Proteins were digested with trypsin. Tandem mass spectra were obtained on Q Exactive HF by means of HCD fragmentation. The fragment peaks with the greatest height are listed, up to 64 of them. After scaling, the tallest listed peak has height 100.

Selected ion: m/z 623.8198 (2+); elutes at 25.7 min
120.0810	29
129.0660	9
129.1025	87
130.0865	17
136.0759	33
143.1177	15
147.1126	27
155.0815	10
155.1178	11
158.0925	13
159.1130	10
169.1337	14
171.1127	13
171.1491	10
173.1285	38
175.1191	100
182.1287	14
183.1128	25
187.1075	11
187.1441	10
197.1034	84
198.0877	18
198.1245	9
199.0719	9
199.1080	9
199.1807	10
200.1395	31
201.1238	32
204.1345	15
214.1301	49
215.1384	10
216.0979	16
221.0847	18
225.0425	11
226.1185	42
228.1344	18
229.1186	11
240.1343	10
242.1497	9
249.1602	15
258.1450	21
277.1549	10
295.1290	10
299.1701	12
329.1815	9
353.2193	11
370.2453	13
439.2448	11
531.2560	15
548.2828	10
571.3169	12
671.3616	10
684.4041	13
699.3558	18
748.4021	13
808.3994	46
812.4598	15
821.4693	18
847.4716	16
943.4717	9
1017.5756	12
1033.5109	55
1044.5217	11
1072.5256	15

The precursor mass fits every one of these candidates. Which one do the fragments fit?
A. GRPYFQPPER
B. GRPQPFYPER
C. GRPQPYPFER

Pick C, GRPQPYPFER.

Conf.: confident, 98%
Ion assignments: 175.1191 y_1, 197.1034 b_2-NH3, 1033.5109 y_8, 214.1301 b_2, 808.3994 y_6, 136.0759 immonium Y, 120.0810 immonium F, 699.3558 b_6, 531.2560 y_4-NH3, 1072.5256 b_9, 158.0925 y_1-NH3, 439.2448 b_4, 1044.5217 a_9, 671.3616 a_6, 548.2828 y_4, 943.4717 b_8